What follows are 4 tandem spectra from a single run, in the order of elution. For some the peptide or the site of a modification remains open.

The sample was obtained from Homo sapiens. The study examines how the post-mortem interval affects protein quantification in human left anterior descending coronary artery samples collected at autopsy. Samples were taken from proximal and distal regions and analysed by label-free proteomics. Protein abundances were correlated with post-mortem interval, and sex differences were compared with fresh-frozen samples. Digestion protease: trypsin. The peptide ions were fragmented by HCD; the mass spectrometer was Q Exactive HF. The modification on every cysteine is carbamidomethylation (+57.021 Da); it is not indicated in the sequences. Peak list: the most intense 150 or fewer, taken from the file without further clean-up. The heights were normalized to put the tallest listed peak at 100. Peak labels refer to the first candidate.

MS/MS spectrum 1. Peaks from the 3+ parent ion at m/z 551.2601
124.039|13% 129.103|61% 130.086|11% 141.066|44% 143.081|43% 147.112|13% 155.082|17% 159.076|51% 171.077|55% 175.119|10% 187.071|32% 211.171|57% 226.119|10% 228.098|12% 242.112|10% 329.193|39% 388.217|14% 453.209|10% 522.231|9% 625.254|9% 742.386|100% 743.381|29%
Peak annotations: 742.39 is y7; 159.08 is a2; 329.19 is y3; 187.07 is b2; 228.10 is int. GGP(+15.99); 453.21 is int. PGGP(+15.99)GA; 175.12 is y1; 242.11 is int. P(+15.99)GA
Ranking:
1. GEPGGP(+15.99)GADGVP(+15.99)GKDGPR - very low, 20%
2. GEP(+15.99)GGPGADGVP(+15.99)GKDGPR - very low, 20%
Observed mass: 1650.758 Da

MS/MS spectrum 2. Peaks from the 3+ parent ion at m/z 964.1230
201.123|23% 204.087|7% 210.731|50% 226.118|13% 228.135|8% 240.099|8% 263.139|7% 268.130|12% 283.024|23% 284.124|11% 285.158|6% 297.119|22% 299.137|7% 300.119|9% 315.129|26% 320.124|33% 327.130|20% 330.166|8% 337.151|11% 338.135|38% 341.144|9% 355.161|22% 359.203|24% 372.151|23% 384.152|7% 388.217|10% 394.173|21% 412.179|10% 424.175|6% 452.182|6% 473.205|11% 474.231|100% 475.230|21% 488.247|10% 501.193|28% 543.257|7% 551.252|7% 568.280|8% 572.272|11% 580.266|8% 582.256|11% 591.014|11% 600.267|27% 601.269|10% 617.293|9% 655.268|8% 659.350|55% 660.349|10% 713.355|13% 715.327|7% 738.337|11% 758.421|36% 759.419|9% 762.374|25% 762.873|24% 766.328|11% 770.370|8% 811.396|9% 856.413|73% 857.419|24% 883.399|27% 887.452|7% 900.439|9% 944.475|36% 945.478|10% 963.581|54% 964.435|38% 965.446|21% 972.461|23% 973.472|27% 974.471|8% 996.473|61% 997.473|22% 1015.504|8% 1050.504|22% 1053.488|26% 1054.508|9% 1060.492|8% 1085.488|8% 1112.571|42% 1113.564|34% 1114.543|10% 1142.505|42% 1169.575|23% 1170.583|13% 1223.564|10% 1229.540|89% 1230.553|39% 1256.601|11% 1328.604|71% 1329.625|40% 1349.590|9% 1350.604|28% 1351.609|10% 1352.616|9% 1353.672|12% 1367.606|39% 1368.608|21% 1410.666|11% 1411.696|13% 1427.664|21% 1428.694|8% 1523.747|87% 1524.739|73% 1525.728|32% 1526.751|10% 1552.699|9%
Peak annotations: 474.23 is y4; 1523.75 is y16; 1524.74 is y16+i; 659.35 is y6; 1112.57 is y11; 1367.61 is b14; 758.42 is y7; 944.48 is y9; 1350.60 is b14-NH3; 315.13 is b3; 762.37 is y16^2; 762.87 is y16^2+i; 372.15 is b4; 1169.58 is y12; 297.12 is b3-H2O; 355.16 is int. P(+15.99)GPS; 475.23 is y4+i; 1368.61 is b14+i; 226.12 is int. GPA; 1170.58 is y12+i; 268.13 is int. P(+15.99)GP; 1353.67 is y14; 1256.60 is y13; 1410.67 is y15; 284.12 is int. GP(+15.99)P(+15.99); 1351.61 is b14-NH3+i; 412.18 is int. QGP(+15.99)P(+15.99); 660.35 is y6+i; 945.48 is y9+i; 759.42 is y7+i; 341.14 is int. GP(+15.99)P(+15.99)G; 1352.62 is b14-NH3+2i; 1349.59 is b14-H2O; 300.12 is int. P(+15.99)GE; 655.27 is b7; 1015.50 is y10; 887.45 is y8; 543.26 is int. PP(+15.99)GFQ; 299.14 is int. QGP(+15.99)
Ranking:
1. GEQGP(+15.99)P(+15.99)GPP(+15.99)GFQGLP(+15.99)GPSGPAGEVGKP(+15.99)GER - very low, 30%
2. GEQGPP(+15.99)GP(+15.99)P(+15.99)GFQGLP(+15.99)GPSGPAGEVGKP(+15.99)GER - very low, 5%
Observed mass: 2889.347 Da

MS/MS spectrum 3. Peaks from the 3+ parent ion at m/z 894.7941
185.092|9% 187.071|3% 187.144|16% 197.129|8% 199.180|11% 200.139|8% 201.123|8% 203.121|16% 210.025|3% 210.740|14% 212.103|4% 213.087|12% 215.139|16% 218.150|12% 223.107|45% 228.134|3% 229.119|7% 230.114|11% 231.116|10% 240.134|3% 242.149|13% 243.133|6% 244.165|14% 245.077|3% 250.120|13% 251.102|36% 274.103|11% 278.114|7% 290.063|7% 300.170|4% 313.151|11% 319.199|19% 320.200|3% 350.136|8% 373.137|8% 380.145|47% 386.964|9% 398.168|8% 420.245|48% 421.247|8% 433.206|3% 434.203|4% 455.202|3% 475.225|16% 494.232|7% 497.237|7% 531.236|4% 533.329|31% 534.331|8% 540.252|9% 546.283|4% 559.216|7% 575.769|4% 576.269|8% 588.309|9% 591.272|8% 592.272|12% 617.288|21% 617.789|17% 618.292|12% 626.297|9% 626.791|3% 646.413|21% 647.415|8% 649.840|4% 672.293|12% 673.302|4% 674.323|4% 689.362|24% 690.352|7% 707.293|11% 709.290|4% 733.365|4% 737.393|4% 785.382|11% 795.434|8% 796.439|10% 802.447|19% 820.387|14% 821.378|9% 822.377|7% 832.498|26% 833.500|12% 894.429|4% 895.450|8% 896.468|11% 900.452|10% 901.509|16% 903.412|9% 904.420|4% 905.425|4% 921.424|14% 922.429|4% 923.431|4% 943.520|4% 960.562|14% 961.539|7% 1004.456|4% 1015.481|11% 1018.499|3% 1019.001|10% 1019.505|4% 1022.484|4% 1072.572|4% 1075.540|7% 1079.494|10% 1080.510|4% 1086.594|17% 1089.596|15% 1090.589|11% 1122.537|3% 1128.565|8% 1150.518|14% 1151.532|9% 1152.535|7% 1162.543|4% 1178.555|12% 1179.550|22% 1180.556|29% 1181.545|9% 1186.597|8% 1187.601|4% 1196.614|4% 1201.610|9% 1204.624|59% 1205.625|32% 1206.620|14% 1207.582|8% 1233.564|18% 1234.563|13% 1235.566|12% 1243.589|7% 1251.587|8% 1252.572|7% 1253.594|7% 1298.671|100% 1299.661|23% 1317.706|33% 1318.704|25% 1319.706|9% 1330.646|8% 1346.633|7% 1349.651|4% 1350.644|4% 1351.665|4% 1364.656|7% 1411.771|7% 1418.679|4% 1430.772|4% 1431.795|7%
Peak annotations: 1204.62 is b11; 1205.63 is b11+i; 617.29 is y11-H2O^2; 1233.56 is y11-H2O; 617.79 is y11-H2O^2+i; 1150.52 is y10; 1206.62 is b11+2i; 1234.56 is y11-H2O+i; 618.29 is y11-H2O^2+2i; 1235.57 is y11-H2O+2i; 1079.49 is y9; 540.25 is y9^2; 626.30 is y11^2; 1251.59 is y11; 576.27 is y10^2+i; 1186.60 is b11-H2O; 690.35 is y12^2; 1075.54 is y19-H2O^2; 1411.77 is b13-H2O; 575.77 is y10^2; 1004.46 is y8-H2O; 1022.48 is y8; 1187.60 is b11-H2O+i
Ranking:
1. AEQLASVQYTLPKTAGGDRADFWR isolated at M+2 - very low, 30%
Observed mass: 2681.360 Da (M+2 peak)

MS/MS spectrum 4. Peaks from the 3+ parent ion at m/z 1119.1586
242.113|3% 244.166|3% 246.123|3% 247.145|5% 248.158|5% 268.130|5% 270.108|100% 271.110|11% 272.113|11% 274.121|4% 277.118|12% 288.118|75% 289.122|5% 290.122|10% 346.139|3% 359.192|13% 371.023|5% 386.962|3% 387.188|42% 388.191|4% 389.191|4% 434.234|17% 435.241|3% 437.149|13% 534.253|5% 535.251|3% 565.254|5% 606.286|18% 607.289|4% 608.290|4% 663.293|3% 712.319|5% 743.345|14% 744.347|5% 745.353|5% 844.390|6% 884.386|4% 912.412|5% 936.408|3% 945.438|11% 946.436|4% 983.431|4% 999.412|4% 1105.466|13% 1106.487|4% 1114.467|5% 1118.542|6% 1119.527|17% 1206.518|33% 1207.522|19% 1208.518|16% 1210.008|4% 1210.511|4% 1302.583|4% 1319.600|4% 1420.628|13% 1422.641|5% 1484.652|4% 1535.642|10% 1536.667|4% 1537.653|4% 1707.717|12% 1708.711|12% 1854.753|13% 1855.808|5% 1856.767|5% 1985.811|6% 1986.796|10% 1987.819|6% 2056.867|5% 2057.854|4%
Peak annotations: 270.11 is b3-H2O; 288.12 is b3; 387.19 is b4; 1206.52 is y10; 1207.52 is y10+i; 606.29 is y5; 434.23 is y3; 1208.52 is y10+2i; 743.35 is y6; 1105.47 is y9; 1420.63 is y12; 359.19 is a4; 437.15 is int. FEC; 277.12 is int. FE; 945.44 is y8; 271.11 is b3-H2O+i; 844.39 is y7; 745.35 is y6+2i; 534.25 is b5; 289.12 is b3+i; 565.25 is int. PQHAM; 248.16 is y2; 744.35 is y6+i; 712.32 is int. PQHAMF; 946.44 is y8+i; 1319.60 is y11; 608.29 is y5+2i; 274.12 is int. CL; 1302.58 is y11-NH3; 388.19 is b4+i; 607.29 is y5+i; 936.41 is b8; 663.29 is b6; 435.24 is y3+i
Ranking:
1. DTAVFECLPQHAMFGNDTITCTTHGN(+0.98)WTK isolated at M+2 - high, 90%
Observed mass: 3354.454 Da (M+2 peak)